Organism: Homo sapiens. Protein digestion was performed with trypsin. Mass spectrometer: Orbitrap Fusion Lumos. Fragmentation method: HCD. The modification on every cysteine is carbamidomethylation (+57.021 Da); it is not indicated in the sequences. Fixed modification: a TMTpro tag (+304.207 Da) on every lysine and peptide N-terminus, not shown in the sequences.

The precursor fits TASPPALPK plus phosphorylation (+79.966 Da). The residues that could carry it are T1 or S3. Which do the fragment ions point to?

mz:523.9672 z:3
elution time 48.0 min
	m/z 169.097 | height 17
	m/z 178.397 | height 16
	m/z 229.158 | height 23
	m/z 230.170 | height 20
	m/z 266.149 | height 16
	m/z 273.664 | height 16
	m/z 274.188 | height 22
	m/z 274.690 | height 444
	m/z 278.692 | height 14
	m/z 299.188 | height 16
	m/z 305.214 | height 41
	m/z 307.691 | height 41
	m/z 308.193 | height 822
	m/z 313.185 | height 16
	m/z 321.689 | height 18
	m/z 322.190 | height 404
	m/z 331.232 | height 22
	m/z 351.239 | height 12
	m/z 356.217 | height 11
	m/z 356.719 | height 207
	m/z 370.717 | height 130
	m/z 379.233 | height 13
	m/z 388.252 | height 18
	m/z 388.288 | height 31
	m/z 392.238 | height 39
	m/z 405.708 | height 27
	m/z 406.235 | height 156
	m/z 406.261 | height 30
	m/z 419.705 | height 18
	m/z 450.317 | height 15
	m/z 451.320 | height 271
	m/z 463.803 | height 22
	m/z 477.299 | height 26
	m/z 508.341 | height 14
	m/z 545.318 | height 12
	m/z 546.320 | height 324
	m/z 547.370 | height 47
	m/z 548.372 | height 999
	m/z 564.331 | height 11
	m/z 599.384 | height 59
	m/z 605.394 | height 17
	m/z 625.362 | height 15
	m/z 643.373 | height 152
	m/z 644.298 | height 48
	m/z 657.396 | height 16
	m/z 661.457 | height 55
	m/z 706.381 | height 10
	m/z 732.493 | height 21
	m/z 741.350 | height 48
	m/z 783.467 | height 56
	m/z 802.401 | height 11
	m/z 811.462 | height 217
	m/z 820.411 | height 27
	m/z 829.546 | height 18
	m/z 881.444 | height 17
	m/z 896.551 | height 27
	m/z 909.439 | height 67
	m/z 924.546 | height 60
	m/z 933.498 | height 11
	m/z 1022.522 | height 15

Judged by b1 at 406.261 and b2 at 477.299, the fit is to S3 and not to T1. So it is S3: TAS(+79.97)PPALPK.

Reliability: 99%
Assigned peaks: int. PA (169.10), int. PPA (266.15), y2++ (274.69), whole tag (305.21), y3++ (331.23), int. PPAL (379.23), b1 (406.26), y1 (451.32), y6++ (463.80), b2 (477.30), b3-H3PO4 (546.32), y2 (548.37), b4-H3PO4 (643.37), b3 (644.30), y3 (661.46), y4 (732.49), b4 (741.35), b6-H3PO4 (811.46), y5 (829.55), a6 (881.44), b6 (909.44), b7-H3PO4 (924.55), b7 (1022.52)